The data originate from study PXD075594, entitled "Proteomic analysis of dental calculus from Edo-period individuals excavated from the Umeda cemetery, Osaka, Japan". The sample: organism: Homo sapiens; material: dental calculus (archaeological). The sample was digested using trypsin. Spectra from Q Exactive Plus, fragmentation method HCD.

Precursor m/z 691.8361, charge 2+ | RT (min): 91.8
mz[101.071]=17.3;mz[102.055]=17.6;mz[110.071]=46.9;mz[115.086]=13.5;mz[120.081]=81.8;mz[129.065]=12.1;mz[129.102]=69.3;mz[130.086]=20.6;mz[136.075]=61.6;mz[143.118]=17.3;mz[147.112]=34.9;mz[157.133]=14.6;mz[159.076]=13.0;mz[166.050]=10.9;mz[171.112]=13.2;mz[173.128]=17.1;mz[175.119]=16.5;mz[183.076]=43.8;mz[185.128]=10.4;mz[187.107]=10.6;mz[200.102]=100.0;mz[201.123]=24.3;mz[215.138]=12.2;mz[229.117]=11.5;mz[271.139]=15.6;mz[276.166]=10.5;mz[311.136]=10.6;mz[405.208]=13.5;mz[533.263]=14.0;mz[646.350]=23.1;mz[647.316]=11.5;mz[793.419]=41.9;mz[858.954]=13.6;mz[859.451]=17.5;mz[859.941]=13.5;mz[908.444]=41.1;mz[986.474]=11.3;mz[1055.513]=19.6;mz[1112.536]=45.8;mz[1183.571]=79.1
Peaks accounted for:
y2 276.166
y3 405.208
y4 533.263
y5 646.350
y6 793.419
y7 908.444
y8 1055.513
y9 1112.536
y10 1183.571
b2 200.102
b3 271.139
y1-18 102.055
y11-18^2 647.316
b2-17 183.076
b4-17 311.136
int(AG) 129.065
imm. Q 101.071
imm. F 120.081
Possible identities:
1) AQAGFDFLQERT, 99%
Modifications: none
Theoretical neutral mass: 1381.6626 Da
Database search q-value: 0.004
Observed mass: 1381.658 Da
Order not shown by the fragments: A1-Q2, R11-T12